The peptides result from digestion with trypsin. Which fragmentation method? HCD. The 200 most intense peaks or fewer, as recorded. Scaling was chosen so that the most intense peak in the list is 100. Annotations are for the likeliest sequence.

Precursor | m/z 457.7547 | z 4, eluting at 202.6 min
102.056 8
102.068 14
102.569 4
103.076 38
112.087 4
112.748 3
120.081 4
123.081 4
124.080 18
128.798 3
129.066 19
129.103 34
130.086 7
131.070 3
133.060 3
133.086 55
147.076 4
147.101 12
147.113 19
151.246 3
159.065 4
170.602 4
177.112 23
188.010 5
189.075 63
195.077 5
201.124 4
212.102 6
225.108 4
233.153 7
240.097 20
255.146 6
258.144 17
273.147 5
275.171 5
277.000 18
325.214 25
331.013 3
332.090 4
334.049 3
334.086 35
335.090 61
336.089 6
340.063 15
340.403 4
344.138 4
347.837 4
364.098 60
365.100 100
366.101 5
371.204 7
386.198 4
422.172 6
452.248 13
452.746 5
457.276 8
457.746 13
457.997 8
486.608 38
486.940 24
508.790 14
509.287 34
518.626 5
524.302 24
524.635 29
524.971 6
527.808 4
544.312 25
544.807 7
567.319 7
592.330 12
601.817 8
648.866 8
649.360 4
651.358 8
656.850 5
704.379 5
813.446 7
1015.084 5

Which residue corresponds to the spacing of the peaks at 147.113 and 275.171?
The interval measures 128.058 and matches glutamine (Q), residue mass 128.059.

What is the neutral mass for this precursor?
A neutral mass of 1826.990 Da follows from (m/z − 1.00728) × 4.

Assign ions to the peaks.
ion	m/z
a1	102.056
imm. R-NH3	112.087
y1-H2O	129.103
y1-NH3	130.086
y1	147.113
b2-H2O	240.097
b4-H2O++	255.146
y2-NH3	258.144
y2	275.171
int(RVD)	371.204
y3-H2O	386.198
y7++	452.248
y7++ isotope	452.746
y12+++	486.608
y12+++ isotope	486.940
y8++	508.790
b4-H2O	509.287
y13+++	524.302
y13+++ isotope	524.635
y13+++ 2nd isotope	524.971
y9++	544.312
y10++	601.817
y11++	651.358
b12-NH3++	704.379

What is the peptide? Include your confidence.
EQLRVDALERTLEQK
Confidence in the match: 0.99